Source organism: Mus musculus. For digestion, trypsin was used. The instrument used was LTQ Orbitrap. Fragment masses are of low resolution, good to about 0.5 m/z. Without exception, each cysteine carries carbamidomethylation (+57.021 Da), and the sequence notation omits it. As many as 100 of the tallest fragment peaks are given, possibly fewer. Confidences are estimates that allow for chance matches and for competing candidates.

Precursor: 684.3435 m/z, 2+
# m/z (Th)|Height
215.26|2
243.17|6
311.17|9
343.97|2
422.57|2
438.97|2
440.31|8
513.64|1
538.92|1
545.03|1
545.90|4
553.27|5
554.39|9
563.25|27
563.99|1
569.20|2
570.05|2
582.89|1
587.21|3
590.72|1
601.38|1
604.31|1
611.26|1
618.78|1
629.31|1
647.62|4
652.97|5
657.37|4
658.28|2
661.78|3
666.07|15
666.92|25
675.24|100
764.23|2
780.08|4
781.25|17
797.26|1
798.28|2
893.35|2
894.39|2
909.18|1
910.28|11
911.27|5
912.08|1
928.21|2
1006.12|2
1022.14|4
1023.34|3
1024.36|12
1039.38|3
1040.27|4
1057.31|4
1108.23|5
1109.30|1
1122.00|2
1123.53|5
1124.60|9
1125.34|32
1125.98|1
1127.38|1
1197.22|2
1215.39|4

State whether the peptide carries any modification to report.
Yes, record a heavy SILAC label on K12.

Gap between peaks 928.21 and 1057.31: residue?
It works out to 129.10, which fits glutamate (E) (residue mass 129.04).

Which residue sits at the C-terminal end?
It is lysine (K).

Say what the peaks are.
311.17 [y3], 553.27 [y5], 666.92 [y6], 781.25 [y7], 910.28 [y8], 1024.36 [y9], 1125.34 [y10], 563.25 [y10^2], 243.17 [b2], 587.21 [b5], 928.21 [b8], 1057.31 [b9], 1215.39 [b11], 1108.23 [y10-NH3], 554.39 [y10-H2O^2], 569.20 [b5-H2O], 798.28 [b7-NH3], 1039.38 [b9-H2O], 1040.27 [b9-NH3], 675.24 [precursor-H2O^2], 1109.30 [y10-NH3 M+1]

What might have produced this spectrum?
IETNENNLESAK(+6) [confident]

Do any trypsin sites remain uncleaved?
It has none.

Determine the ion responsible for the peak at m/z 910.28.
Identity of m/z 910.28: y8 - the last 8 residues (ENNLESAK), charge 1+.

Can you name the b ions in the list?
b2, b5, b8, b9 and b11.